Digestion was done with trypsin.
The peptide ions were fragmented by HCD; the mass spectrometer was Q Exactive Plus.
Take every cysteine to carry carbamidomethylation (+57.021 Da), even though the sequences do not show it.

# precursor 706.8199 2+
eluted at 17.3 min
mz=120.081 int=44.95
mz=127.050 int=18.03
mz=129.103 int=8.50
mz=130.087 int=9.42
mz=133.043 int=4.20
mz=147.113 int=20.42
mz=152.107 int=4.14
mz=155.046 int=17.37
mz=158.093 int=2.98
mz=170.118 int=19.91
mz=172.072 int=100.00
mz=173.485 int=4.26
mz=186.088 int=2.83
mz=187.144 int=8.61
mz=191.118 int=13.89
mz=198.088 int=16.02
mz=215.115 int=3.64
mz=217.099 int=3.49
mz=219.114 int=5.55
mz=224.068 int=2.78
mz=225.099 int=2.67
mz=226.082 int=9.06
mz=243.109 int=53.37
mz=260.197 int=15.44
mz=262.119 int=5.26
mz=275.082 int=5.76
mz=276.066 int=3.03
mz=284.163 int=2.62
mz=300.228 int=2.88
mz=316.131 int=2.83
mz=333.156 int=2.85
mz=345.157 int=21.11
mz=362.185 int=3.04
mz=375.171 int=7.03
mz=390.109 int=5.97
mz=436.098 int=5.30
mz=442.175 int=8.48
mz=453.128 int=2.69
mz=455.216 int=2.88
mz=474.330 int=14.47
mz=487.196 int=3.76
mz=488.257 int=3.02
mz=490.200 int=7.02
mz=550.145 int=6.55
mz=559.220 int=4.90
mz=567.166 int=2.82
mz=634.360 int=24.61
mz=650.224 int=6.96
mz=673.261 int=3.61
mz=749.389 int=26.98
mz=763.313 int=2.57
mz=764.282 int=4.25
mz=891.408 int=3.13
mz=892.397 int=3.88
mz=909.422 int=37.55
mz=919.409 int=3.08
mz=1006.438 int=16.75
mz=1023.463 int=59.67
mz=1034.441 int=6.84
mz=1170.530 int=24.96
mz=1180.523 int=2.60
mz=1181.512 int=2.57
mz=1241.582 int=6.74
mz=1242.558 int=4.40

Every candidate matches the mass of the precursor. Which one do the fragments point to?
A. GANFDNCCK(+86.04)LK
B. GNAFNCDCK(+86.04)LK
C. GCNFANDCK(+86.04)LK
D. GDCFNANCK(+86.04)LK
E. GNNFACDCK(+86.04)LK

Answer: B, GNAFNCDCK(+86.04)LK. Ion types: b and y; matched: 7 for A, 11 for B, 5 for C, 4 for D and 9 for E.

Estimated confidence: fairly confident
Labelled peaks: immonium F (120.081) | y1-H2O+ (129.103) | y1-NH3+ (130.087) | immonium C(cam) (133.043) | y1+ (147.113) | b2-NH3+ (155.046) | int NA-CO (158.093) | b2+ (172.072) | int NA (186.088) | int AF-CO (191.118) | a3+ (215.115) | int AF (219.114) | b3-H2O+ (225.099) | b3-NH3+ (226.082) | b3+ (243.109) | y2+ (260.197) | int FN (262.119) | int NC (275.082) | int CD (276.066) | int NAF (333.156) | int CK(+86.04) (375.171) | int NCD (390.109) | int CDC (436.098) | y6++ (455.216) | y3+ (474.330) | b5-NH3+ (487.196) | int CK(+86.04)L (488.257) | int DCK(+86.04) (490.200) | y4+ (634.360) | y5+ (749.389) | y6-H2O+ (891.408) | y6-NH3+ (892.397) | y6+ (909.422) | y7-NH3+ (1006.438) | y7+ (1023.463) | y8+ (1170.530)